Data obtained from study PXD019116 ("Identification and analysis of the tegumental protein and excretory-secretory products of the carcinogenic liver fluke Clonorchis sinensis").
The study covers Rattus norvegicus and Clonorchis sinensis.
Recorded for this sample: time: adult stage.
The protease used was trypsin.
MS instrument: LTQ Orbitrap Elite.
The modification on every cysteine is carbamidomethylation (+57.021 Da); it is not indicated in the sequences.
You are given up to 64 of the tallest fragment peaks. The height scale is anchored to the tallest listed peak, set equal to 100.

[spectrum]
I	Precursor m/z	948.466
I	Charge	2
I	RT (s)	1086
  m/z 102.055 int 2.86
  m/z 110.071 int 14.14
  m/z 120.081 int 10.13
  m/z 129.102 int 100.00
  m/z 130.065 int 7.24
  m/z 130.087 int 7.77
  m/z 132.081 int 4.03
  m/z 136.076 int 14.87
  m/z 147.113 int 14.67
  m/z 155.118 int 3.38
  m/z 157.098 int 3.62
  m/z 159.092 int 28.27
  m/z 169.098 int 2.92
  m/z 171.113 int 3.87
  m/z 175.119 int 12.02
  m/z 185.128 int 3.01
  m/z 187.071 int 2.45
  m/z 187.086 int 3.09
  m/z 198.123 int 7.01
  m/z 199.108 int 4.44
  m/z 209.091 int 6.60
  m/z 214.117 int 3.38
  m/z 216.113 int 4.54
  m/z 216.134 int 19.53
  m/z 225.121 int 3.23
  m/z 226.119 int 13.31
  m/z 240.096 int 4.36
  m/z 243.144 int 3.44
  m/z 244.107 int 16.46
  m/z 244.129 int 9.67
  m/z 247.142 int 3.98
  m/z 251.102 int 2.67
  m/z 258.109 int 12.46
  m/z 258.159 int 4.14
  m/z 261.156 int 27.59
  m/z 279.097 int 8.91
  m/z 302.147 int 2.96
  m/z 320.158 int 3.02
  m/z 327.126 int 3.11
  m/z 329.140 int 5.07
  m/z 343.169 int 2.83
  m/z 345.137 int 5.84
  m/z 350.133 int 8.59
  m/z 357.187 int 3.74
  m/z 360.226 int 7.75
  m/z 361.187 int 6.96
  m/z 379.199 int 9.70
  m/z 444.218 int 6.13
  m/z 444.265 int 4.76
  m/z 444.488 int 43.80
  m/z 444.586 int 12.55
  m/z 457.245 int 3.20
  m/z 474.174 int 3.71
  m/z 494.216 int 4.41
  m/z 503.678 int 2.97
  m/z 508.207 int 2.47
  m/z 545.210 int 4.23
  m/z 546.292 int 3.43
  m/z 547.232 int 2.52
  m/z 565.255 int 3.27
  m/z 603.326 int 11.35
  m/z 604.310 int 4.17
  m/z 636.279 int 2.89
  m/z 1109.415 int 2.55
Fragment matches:
y1 +K: 147.113
y2 +N: 261.156
y3 +V: 360.226
y5 +GW: 603.326
b2 +SK: 216.134
b3 +Y: 379.199
b4 +D: 494.216
b5 +A: 565.255
y1-18: 129.102
y1-17: 130.087
y2-18: 243.144
y2-17: 244.129
b2-18: 198.123
b2-17: 199.108
b3-18: 361.187
internal DAA: 258.109
internal YDA: 350.133
imm(E): 102.055
imm(Y): 136.076
imm(W): 159.092
Ranked matches:
#1 SKYDAASEQEAIGWVNK [99%]
PTMs: none
Chemical formula: C83H126N22O29
Theoretical neutral mass: 1894.9061 Da
Share of listed intensity explained: 53%
Bond coverage: 8 of 16
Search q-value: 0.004
Taxon: Clonorchis sinensis
Order taken from the database: S1-K2, A6-I12, G13-W14